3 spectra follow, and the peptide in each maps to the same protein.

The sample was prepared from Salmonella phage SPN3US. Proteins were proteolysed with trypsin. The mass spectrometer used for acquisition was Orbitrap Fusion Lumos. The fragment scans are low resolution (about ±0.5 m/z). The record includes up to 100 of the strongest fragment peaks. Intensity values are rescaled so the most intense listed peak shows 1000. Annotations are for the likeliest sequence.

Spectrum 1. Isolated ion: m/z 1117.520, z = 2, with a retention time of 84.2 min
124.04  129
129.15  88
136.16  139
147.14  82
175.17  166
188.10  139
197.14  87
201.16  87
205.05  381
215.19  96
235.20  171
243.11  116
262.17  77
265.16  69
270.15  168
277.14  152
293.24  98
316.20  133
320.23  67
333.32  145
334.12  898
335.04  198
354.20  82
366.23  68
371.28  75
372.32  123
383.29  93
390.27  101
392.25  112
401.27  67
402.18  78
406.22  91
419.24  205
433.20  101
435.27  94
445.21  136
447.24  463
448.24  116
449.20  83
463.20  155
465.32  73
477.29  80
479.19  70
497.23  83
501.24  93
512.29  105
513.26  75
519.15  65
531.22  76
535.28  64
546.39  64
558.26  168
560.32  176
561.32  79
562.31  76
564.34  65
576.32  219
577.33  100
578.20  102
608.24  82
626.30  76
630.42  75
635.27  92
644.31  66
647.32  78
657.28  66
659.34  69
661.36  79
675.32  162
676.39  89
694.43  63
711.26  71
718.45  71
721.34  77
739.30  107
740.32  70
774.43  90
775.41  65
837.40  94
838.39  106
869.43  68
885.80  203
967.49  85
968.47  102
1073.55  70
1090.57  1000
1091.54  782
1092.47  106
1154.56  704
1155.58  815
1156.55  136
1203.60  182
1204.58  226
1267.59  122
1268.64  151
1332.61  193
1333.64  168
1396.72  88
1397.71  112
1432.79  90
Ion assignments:
ion	m/z
y1 +R	175.17
y3 +M[Oxidation]I	435.27
y4 +E	564.34
y5 +A	635.27
y7 +SF	869.43
y10 +PTS	1154.56
y11 +L	1267.59
y12 +E	1396.72
b2 +GM[Oxidation]	205.05
b3 +E	334.12
b4 +I	447.24
b5 +E	576.32
b6 +Y	739.30
b7 +V	838.39
b8 +E	967.49
y2-H2O	270.15
y4-H2O	546.39
b3-H2O	316.20
b5-H2O	558.26
b6-H2O	721.34
a4	419.24
a6	711.26
imm Y	136.16
b4 iso1	448.24
b5 iso1	577.33
Assignment: GM[Oxidation]EIEYVELPTSSFAEM[Oxidation]IR
Reliability: firm
Could also be: none close

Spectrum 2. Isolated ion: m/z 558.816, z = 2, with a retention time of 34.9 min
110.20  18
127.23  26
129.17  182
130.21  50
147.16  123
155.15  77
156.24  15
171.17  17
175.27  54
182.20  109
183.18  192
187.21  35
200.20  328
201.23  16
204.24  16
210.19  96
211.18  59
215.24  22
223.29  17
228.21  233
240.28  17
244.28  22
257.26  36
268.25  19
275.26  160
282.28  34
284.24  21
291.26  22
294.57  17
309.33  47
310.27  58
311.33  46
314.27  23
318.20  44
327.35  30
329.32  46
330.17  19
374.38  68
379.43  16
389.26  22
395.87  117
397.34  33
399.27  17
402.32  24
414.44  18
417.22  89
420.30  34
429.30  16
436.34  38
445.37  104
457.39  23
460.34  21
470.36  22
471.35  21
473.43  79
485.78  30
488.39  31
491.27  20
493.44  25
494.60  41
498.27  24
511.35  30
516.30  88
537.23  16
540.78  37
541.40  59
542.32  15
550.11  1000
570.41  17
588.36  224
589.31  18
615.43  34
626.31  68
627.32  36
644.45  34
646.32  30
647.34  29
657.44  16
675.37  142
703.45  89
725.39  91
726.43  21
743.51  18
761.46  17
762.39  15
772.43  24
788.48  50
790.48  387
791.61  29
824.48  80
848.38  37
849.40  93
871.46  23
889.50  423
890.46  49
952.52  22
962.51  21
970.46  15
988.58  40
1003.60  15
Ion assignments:
ion	m/z
y1 +K	147.16
y2 +K	275.26
y3 +V	374.38
y4 +V	473.43
y5 +D	588.36
y6 +D	703.45
y7 +S	790.48
y7²⁺	395.87
y8 +V	889.50
y8²⁺	445.37
y9 +V	988.58
b2 +QV	228.21
b3 +V	327.35
b6 +SDD	644.45
y1-H2O	129.17
y2-H2O	257.26
y7-H2O	772.43
y8-H2O	871.46
b2-H2O	210.19
b3-H2O	309.33
b3-NH3	310.27
b4-NH3	397.34
b5-H2O	511.35
b6-H2O	626.31
b7-H2O	725.39
b8-H2O	824.48
b9-H2O	952.52
a2	200.20
prec-H2O²⁺	550.11
y5 iso1	589.31
y7 iso1	791.61
y8 iso1	890.46
Assignment: QVVSDDVVKK
Reliability: firm
Could also be: none close

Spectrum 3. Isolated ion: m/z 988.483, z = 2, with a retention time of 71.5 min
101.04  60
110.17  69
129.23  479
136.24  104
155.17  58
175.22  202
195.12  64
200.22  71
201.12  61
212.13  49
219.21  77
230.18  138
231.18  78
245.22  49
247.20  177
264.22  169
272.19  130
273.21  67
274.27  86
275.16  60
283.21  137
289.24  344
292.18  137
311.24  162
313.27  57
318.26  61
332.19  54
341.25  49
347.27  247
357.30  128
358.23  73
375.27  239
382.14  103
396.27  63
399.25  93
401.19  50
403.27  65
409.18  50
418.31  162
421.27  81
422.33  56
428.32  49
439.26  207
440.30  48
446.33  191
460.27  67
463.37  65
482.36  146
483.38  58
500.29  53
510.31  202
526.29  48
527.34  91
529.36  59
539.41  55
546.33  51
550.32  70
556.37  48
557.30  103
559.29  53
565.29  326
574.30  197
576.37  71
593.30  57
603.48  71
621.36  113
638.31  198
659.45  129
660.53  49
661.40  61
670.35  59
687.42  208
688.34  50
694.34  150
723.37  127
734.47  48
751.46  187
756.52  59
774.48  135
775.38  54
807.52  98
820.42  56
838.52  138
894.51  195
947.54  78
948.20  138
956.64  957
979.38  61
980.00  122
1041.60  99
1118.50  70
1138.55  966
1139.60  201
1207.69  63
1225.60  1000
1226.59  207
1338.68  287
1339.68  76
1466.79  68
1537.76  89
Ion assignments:
ion	m/z
y1 +R	175.22
y2 +N	289.24
y3 +E	418.31
y4 +F	565.29
y5 +E	694.34
y6 +L	807.52
y7 +S	894.51
y8 +F	1041.60
y9 +P	1138.55
y10 +S	1225.60
y11 +I	1338.68
y12 +Q	1466.79
y13 +A	1537.76
b2 +KY	292.18
b3 +M[Oxidation]	439.26
b4 +A	510.31
b5 +Q	638.31
b6 +I	751.46
b7 +S	838.52
y2-NH3	272.19
y3-NH3	401.19
y10-H2O	1207.69
b2-H2O	274.27
b3-H2O	421.27
b5-NH3	621.36
b6-NH3	734.47
b7-H2O	820.42
a2	264.22
a4	482.36
a6	723.37
imm Y	136.24
b3 iso1	440.30
y9 iso1	1139.60
y10 iso1	1226.59
y11 iso1	1339.68
Assignment: KYM[Oxidation]AQISPFSLEFENR
Reliability: firm
Could also be: none close

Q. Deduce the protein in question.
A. Uncharacterized protein (SPN3US_0135, G5DEM8).

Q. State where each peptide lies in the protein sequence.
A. GMEIEYVELPTSSFAEMIR (85-103), QVVSDDVVKK (108-117), KYMAQISPFSLEFENR (117-132).

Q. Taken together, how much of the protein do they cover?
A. 30% (44 of 148 residues).